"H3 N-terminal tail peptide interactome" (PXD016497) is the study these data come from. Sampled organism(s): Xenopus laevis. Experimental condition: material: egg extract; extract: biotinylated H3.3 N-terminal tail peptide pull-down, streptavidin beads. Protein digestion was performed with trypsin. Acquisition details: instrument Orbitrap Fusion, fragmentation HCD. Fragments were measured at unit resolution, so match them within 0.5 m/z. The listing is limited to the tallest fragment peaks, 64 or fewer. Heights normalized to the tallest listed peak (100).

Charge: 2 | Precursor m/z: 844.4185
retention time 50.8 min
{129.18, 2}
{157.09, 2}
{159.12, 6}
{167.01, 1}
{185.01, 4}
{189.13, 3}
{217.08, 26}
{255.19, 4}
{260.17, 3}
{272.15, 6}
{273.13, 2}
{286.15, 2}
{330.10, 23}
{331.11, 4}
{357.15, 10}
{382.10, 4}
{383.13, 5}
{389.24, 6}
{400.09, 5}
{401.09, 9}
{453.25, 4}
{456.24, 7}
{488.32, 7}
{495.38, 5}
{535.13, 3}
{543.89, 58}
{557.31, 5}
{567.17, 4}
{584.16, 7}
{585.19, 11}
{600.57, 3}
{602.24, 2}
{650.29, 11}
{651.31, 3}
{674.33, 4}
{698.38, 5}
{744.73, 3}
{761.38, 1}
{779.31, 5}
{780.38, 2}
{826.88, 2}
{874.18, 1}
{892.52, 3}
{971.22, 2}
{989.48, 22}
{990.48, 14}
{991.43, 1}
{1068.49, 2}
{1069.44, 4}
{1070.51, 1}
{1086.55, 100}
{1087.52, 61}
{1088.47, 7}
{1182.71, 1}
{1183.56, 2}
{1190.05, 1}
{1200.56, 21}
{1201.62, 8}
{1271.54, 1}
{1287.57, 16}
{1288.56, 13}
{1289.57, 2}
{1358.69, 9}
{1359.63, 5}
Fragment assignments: 272.15 y2 +PR; 650.29 y6; 989.48 y9 +PLE; 495.38 y9^2; 1086.55 y10 +P; 543.89 y10^2; 1200.56 y11 +N; 1287.57 y12 +S; 1358.69 y13 +A; 217.08 b2 +SE; 330.10 b3 +I; 401.09 b4 +A; 602.24 b6 +SN; 157.09 y1-H2O; 255.19 y2-NH3; 761.38 y7-H2O; 1068.49 y10-H2O; 1069.44 y10-NH3; 1183.56 y11-NH3; 383.13 b4-H2O; 584.16 b6-H2O; 585.19 b6-NH3; 189.13 a2; 651.31 y6+i; 990.48 y9+i; 1070.51 y10-NH3+i; 1087.52 y10+i; 1201.62 y11+i; 1288.56 y12+i; 1359.63 y13+i
Candidates, best first:
1. SEIASNPPLEGSFSPR	99%
Modifications: none | Molecular formula: C73H114N20O26 | Calculated monoisotopic mass: 1686.8213 Da | Error: +0.7 ppm | Bonds covered: 8 of 15 | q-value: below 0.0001